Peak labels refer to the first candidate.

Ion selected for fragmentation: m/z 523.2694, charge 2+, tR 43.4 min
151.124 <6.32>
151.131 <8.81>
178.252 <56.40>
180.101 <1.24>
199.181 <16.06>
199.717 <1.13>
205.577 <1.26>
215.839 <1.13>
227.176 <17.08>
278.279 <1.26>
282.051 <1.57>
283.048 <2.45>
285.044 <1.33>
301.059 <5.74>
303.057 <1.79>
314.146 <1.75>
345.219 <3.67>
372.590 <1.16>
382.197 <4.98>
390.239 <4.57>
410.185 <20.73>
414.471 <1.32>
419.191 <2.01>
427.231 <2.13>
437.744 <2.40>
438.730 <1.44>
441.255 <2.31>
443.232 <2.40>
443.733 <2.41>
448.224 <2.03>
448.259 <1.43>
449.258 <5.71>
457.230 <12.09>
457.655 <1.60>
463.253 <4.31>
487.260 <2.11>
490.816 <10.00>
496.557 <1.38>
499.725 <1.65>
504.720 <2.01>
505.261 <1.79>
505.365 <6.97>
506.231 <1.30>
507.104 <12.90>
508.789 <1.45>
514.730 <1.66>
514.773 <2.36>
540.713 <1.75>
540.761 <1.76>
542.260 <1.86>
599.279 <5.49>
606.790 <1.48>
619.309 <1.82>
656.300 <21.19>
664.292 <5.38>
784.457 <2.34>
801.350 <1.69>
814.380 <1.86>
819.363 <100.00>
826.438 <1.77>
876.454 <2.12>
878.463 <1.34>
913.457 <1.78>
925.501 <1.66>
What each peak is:
y3 314.146
y4 427.231
y5 542.260
y6 599.279
y7 656.300
y8 819.363
y8++ 410.185
b2 227.176
b3 390.239
b6 619.309
y8-H2O 801.350
a2 199.181
Putative peptide: LLYGGDLHSA
Estimated confidence: 99%
Elemental formula: C47H72N12O15; Matched intensity: 48%; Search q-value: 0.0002; Protein: ATP-dependent RNA helicase DHX29 (DHX29, Q7Z478); Location: 149-158; Taxon: Homo sapiens; Neutral mass: 1044.524 Da; Order taken from the database: H8-A10

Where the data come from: The biological material was derived from Homo sapiens. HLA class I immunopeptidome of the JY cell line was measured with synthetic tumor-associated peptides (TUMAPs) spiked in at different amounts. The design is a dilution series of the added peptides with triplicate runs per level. Recorded for this sample: strain: JY cell line. Measurement was carried out with no protease digestion. How were the ions fragmented? By CID.